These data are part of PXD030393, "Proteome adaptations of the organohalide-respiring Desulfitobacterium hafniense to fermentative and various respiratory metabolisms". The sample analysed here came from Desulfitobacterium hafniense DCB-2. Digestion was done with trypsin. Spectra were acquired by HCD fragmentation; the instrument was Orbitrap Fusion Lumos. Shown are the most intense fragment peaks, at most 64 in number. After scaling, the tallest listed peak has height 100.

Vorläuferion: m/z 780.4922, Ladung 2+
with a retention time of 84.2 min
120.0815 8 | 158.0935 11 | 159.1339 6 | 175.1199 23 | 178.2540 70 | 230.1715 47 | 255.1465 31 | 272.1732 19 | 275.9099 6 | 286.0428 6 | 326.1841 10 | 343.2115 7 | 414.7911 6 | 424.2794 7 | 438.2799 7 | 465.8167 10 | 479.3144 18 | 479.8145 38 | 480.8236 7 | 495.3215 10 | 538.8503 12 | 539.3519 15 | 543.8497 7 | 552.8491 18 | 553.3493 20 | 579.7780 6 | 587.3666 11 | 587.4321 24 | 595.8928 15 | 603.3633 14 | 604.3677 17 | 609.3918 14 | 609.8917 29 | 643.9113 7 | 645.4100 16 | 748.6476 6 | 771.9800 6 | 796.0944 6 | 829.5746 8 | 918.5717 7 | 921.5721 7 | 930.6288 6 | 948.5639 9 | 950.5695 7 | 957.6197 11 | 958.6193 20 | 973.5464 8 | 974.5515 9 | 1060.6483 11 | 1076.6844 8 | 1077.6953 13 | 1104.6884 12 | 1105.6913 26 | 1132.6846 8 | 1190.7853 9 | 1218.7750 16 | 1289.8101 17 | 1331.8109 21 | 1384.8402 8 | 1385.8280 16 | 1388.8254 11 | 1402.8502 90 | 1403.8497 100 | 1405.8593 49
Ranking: {"[+229.1629]-K[+229.1629]LQEFLAPR": "confident, 99%"}
PTMs: a TMT 6/10/11-plex tag on the N-terminus and a TMT 6/10/11-plex tag on K1; Formula: C67[13C]8H124N16[15N]2O17; Calculated monoisotopic mass: 1558.9601 Da; Precursor mass error: +6.2 ppm; Bond coverage: 6 of 8; Source protein: Histidine--tRNA ligase (hisS, B8FQR7); Protein positions: 178-186
Annotation: 120.08 (imm. F) | 158.09 (y1-17) | 175.12 (y1) | 230.17 (whole tag) | 255.15 (y2-17) | 272.17 (y2) | 326.18 (y3-17) | 343.21 (y3) | 479.31 (b4^2+) | 543.85 (b5-18^2+) | 552.85 (b5^2+) | 553.35 (b5^2+ isotope) | 587.43 (b1) | 603.36 (y5) | 609.39 (b6^2+) | 771.98 (precursor-17^2+) | 957.62 (b4) | 973.55 (y8) | 974.55 (y8 isotope) | 1104.69 (b5)